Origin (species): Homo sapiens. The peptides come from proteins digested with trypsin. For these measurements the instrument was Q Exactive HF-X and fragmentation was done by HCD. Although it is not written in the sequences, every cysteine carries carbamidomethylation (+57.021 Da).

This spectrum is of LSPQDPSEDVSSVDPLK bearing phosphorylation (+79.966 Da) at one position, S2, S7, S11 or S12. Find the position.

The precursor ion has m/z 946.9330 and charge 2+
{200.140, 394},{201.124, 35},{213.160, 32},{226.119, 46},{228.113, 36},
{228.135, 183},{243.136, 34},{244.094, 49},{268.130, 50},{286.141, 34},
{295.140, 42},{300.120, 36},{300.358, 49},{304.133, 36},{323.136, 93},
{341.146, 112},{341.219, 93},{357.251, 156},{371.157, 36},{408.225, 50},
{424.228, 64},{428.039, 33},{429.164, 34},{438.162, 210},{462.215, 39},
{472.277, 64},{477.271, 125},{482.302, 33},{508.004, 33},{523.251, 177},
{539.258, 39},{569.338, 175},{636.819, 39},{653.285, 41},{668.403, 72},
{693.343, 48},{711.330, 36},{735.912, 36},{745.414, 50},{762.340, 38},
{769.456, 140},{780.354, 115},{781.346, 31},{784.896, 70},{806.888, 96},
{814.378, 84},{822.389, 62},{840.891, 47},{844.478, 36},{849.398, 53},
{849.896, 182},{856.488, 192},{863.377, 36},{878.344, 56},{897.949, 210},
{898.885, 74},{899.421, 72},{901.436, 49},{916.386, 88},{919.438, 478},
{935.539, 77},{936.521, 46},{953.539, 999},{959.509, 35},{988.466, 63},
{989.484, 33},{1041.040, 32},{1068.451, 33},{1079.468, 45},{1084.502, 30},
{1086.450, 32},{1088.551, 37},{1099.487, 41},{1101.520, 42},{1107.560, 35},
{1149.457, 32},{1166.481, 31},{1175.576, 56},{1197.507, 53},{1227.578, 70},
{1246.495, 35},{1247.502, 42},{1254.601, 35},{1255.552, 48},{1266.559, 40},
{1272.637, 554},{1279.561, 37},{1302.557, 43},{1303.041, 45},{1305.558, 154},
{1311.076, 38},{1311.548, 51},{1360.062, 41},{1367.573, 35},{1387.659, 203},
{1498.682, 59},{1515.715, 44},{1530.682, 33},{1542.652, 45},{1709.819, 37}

The modified residue is S2: LS[Phospho]PQDPSEDVSSVDPLK. Looking at y15(2+) at 806.888, y12 at 1272.637 and y13 at 1387.659, the match is with S2, not with S7. The observation of y15(2+) at 806.888, y12 at 1272.637 and y13 at 1387.659 is consistent with S2 and inconsistent with S11. The ion evidence from y15(2+) at 806.888, y12 at 1272.637 and y13 at 1387.659 matches a modified S2 and not a modification on S12.

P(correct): 99%
Fragment assignments:
ion	m/z
y12	1272.637
prec-H3PO4(2+)	897.949
y13	1387.659
b5-H3PO4	523.251
y3	357.251
int. PQD	341.146
y15(2+)	806.888
y4	472.277
y14-NH3	1498.682
y11	1175.576
b4-H3PO4	408.225
y7	745.414
y14	1515.715
y12(2+)	636.819
y10	1088.551
y8	844.478
int. DPS	300.120
y9	959.509
int. DPSE	429.164